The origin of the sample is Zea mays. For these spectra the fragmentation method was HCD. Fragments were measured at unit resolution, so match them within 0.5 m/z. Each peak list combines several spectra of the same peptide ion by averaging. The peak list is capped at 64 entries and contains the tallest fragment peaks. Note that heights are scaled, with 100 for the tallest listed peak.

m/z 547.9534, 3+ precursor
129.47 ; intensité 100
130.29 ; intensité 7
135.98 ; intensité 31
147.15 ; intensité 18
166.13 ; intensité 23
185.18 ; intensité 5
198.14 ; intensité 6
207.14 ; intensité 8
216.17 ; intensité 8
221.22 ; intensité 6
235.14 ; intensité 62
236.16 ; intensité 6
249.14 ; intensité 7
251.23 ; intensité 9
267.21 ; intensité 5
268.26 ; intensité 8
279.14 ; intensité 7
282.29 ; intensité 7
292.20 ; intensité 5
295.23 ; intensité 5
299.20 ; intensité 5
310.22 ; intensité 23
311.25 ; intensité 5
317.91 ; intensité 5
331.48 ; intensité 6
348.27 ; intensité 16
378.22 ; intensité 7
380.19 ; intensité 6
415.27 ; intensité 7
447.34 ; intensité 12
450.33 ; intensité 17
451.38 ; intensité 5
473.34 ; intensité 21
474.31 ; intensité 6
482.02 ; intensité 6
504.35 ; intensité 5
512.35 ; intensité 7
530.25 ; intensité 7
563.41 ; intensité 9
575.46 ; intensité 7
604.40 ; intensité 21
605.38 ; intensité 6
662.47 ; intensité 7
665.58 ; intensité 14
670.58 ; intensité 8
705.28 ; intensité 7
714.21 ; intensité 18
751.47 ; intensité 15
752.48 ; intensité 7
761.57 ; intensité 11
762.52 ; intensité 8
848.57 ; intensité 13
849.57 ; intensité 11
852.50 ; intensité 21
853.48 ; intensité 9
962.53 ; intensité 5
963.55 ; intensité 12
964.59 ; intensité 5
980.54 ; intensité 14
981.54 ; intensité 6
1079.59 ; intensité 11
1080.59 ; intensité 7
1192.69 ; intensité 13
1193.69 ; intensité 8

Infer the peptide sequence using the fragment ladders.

Charge 3+ and m/z 547.9534 put the neutral mass of the precursor at 1640.838 Da.

y series from the C-terminal end, starting value H2O + H+ (19.018):
y1 147.15: +128.13 = K/Q
y2 310.22: +163.07 = Y
y3 473.34: +163.12 = Y
y4 604.40: +131.06 = M
y5 751.47: +147.07 = F
y6 852.50: +101.03 = T
y7 980.54: +128.04 = K/Q
y8 1079.59: +99.05 = V
y9 1192.69: +113.10 = L/I
End of the y ladder to MH+: 449.16 = an unassigned stretch

The b ladder begins at 1.007 (a proton) and is read from the N-terminus:
b2 216.17: +215.16 = tentatively K/Q + S, or N + T, order unknown
b? 450.33: +234.16 = an unassigned stretch
b? 563.41: +113.08 = L/I
b? 662.47: +99.06 = V

From these steps alone: <215.16><234.16>LV(K/Q)TFMYY(K/Q). Leu and Ile weigh the same, so both are written L.

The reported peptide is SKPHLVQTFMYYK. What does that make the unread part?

Gap 215.16 -> SK (215.127)
Gap 234.16 -> PH (234.112)
Whole peptide: calculated 1640.838 Da, measured 1640.838.

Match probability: 99%
Peak annotations: {"135.98": "imm(Y)", "310.22": "y2", "604.40": "y4", "852.50": "y6", "473.34": "y3", "147.15": "y1", "714.21": "y11++", "450.33": "b4", "751.47": "y5", "980.54": "y7", "665.58": "y10++", "1192.69": "y9", "963.55": "y7-NH3", "1079.59": "y8", "853.48": "y6 isotope", "563.41": "b5", "216.17": "b2", "1193.69": "y9 isotope", "1080.59": "y8 isotope", "752.48": "y5 isotope", "662.47": "b6", "282.29": "b5++", "981.54": "y7 isotope", "605.38": "y4 isotope", "198.14": "b2-H2O", "474.31": "y3 isotope", "964.59": "y7-NH3 isotope", "962.53": "y7-H2O", "295.23": "b3-H2O", "451.38": "b4 isotope"}